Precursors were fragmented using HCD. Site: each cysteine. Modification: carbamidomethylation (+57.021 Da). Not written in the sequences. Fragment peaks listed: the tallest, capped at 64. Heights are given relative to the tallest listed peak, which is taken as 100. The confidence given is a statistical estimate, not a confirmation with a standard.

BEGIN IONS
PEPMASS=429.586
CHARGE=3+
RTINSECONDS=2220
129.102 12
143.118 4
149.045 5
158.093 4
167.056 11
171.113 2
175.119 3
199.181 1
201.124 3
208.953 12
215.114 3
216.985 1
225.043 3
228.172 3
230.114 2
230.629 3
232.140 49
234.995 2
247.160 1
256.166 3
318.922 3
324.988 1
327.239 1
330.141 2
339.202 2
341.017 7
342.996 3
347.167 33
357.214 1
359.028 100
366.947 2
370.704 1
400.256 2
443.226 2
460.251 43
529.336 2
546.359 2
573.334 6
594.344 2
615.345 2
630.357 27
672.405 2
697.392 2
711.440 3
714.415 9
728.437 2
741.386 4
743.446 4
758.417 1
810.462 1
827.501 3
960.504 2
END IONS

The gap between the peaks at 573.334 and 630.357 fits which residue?
A difference of 57.023 is observed; it matches glycine (G), residue mass 57.021.

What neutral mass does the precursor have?
It is 1285.736 Da, since (m/z − 1.00728) × 3 gives that value.

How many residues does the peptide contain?
12 residues long.

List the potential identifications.
1) VKVTTQGLLDGR (99%)

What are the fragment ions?
| m/z | ion |
|---|---|
| 175.119 | y_1 |
| 232.140 | y_2 |
| 347.167 | y_3 |
| 460.251 | y_4 |
| 230.629 | y_4++ |
| 573.334 | y_5 |
| 630.357 | y_6 |
| 758.417 | y_7 |
| 960.504 | y_9 |
| 594.344 | y_11++ |
| 228.172 | b_2 |
| 327.239 | b_3 |
| 529.336 | b_5 |
| 714.415 | b_7 |
| 827.501 | b_8 |
| 158.093 | y_1-NH3 |
| 215.114 | y_2-NH3 |
| 330.141 | y_3-NH3 |
| 443.226 | y_4-NH3 |
| 741.386 | y_7-NH3 |
| 370.704 | y_7-H2O++ |
| 256.166 | b_5-H2O++ |
| 697.392 | b_7-NH3 |
| 810.462 | b_8-NH3 |
| 143.118 | int(GL-CO) |
| 171.113 | int(GL) |
| 201.124 | int(VT) |
| 230.114 | int(TQ) |

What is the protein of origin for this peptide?
C-C chemokine receptor type 2 (CCR2, P41597), residues 343 to 354.

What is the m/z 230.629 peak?
m/z 230.629, ion y_4++, the last 4 residues (LDGR), charge 2+.

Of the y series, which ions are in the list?
y1, y2, y3, y4, y5, y6, y7, y9 and y11.

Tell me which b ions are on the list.
b2, b3, b5, b7 and b8.